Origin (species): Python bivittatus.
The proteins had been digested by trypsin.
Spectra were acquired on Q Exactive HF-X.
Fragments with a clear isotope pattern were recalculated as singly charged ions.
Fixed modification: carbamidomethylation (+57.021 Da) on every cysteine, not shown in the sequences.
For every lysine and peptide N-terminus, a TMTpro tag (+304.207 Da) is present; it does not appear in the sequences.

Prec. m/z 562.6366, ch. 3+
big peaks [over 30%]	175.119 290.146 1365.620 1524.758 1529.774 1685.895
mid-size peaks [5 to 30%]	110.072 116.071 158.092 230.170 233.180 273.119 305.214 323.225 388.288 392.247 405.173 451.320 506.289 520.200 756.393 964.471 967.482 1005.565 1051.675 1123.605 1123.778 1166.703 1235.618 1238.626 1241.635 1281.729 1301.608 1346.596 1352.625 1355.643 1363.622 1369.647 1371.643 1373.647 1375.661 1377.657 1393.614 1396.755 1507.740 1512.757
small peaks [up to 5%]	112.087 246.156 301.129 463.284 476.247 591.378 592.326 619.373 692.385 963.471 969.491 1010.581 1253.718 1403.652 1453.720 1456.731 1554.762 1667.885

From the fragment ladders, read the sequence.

The uncharged mass of the precursor at m/z 562.6366 (3+) is 1684.888 Da.

y-ion ladder, read starting at the C-terminus, from H2O plus a proton (19.018):
y1 175.119: +156.101 = R
y2 290.146: +115.027 = D
y3 405.173: +115.027 = D
y4 520.200: +115.027 = D
Last y ion to whole peptide (MH+): 1165.70 = an unassigned stretch

b ladder as read from the N-terminus, with a proton (1.007) as the base:
b1 392.247: +391.240 = S with the terminal +304.21
b2 506.289: +114.042 = N
b3 619.373: +113.084 = L/I
b4 1051.675: +432.302 = K(+304.21)
b5 1166.703: +115.028 = D
b6 1281.729: +115.026 = D
b7 1396.755: +115.026 = D
Between the last b ion and the whole peptide (MH+ - H2O): 271.13 = a mass that would fit D + R

Sequence matched: SNLKDDDDR (theoretical mass 1684.888 Da). The mass differences alone cannot distinguish L from I.

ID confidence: very strong, 99%
Identified fragments:
* 112.087 = immonium R-NH3
* 158.092 = y1-NH3
* 175.119 = y1
* 273.119 = y2-NH3
* 290.146 = y2
* 305.214 = intact tag
* 392.247 = b1
* 405.173 = y3
* 506.289 = b2
* 520.200 = y4
* 591.378 = a3
* 619.373 = b3
* 756.393 = b8^2+
* 1051.675 = b4
* 1166.703 = b5
* 1281.729 = b6
* 1396.755 = b7
* 1685.895 = precursor